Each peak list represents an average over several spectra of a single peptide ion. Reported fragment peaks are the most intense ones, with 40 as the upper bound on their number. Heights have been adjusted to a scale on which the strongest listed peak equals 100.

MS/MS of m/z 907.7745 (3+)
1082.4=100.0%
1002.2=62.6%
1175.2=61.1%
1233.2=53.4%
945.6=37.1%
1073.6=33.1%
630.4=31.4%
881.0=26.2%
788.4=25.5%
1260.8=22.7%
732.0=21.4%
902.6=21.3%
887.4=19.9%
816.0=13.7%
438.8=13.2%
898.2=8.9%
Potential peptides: {"SGLDWC[+57.0215]NAGWLSDGTVQYPITKPR": "90%"}
PTMs: carbamidomethylation on C6
Formula: C121H181N33O37S
Calculated monoisotopic mass: 2720.3017 Da
Residues the ladder does not order: S1-D4, N7-G9, S12-R24
What each peak is: 630.4 = y17+++ or y11++, 788.4 = y14++, 881.0 = y15++, 887.4 = b8-NH3, 1002.2 = y18++, 1082.4 = y19++, 1175.2 = y20++, 1260.8 = b11

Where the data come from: Species: Danio rerio. The experiment used CID for fragmentation. Fragment masses are of low resolution, good to about 0.5 m/z.